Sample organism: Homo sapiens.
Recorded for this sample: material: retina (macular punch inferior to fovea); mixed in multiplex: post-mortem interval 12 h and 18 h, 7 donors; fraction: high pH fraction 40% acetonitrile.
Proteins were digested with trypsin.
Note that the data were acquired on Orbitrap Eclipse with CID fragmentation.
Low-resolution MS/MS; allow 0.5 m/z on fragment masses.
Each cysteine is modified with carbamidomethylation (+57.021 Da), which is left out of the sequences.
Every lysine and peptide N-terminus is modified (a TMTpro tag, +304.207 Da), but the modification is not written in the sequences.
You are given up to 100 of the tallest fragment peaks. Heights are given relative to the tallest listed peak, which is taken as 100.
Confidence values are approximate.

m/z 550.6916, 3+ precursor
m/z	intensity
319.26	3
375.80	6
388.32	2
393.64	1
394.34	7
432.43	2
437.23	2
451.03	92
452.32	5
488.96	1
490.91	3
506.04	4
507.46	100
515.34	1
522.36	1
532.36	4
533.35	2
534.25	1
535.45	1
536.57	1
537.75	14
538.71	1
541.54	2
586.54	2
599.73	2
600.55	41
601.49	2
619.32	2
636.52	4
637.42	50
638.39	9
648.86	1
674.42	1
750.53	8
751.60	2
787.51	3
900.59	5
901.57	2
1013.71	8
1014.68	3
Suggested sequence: QIQLLLWK (confidence 0.70); else QLQLLLWK (confidence 0.25)
The I/L forms fit the peaks equally well.
Measured neutral mass: 1649.053 Da
Peak labels for the first candidate:
- 507.46: b6++
- 451.03: b5++
- 637.42: y2
- 600.55: b7++
- 638.39: y2 isotope
- 750.53: y3
- 1013.71: b6
- 394.34: b4++
- 375.80: y3++
- 900.59: b5
- 787.51: b4
- 319.26: y2++
- 1014.68: b6 isotope
- 751.60: y3 isotope
- 901.57: b5 isotope